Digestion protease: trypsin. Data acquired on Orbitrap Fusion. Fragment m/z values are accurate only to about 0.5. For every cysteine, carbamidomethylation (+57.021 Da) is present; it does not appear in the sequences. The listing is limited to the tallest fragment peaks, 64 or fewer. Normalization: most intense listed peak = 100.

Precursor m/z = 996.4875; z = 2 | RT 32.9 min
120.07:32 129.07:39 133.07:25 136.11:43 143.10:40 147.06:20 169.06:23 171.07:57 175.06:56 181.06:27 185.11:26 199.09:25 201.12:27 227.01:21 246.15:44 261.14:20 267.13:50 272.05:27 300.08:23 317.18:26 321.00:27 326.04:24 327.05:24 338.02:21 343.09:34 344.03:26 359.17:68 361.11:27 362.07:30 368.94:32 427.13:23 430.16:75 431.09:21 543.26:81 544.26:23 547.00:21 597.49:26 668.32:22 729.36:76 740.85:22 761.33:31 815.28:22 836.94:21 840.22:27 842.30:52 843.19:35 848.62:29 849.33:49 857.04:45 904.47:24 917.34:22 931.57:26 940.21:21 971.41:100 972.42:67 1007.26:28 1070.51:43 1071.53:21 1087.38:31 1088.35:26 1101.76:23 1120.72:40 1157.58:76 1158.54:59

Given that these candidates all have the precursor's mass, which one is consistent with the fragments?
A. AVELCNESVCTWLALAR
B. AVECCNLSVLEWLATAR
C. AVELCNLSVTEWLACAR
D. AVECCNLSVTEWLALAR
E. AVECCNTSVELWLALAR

It is E, AVECCNTSVELWLALAR.

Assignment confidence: 99%
Peaks accounted for: y8 = 971.41, y5 = 543.26, y10 = 1157.58, y6 = 729.36, y4 = 430.16, y3 = 359.17, y8 iso1 = 972.42, y10 iso1 = 1158.54, b2 = 171.07, y1 = 175.06, y7 = 842.30, y2 = 246.15, y9 = 1070.51, a2 = 143.10, y7 iso1 = 843.19, a3 = 272.05, b3 = 300.08, y5 iso1 = 544.26, y9 iso1 = 1071.53, y4 iso1 = 431.09